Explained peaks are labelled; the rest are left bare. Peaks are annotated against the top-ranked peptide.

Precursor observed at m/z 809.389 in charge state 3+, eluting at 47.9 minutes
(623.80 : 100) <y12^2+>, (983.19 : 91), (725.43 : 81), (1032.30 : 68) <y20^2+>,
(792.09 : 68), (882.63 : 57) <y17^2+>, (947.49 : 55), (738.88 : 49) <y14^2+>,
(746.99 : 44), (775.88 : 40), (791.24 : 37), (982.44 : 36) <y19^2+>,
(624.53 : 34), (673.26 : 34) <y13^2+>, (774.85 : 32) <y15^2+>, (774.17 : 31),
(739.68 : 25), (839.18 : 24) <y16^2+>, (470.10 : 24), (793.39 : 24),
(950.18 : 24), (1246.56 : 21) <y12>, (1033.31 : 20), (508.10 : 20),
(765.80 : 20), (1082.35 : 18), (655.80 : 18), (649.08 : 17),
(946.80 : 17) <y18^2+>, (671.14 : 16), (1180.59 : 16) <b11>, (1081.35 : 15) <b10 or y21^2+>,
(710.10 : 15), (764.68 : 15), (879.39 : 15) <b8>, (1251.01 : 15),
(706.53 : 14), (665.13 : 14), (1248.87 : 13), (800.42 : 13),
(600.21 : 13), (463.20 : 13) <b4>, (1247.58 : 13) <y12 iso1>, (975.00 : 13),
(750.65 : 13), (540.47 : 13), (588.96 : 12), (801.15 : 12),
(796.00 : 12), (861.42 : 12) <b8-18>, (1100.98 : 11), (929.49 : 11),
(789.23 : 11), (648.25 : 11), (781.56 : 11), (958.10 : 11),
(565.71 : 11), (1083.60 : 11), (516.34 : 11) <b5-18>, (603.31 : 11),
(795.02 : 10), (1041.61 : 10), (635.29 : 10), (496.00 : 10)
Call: YTVVAESEAMVPASPATAHFHPN (prob. 90%)
PTMs: none; Molecular formula: C108H160N28O34S; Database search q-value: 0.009; Cleavage: one end was not made by the enzyme; Stretches of unproven order: Y1-V3, P12-N23

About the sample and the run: The sample: organism: Drosophila melanogaster; material: embryo nuclear extract; time: 12 to 24 h embryos; treatment: bait Pcl; genotype: BioTAP-tagged transgenic line; method: BioTAP-XL affinity purification. The protein sample was treated with trypsin for digestion. Fragment ions were generated by CID. Fragment masses are of low resolution, good to about 0.5 m/z.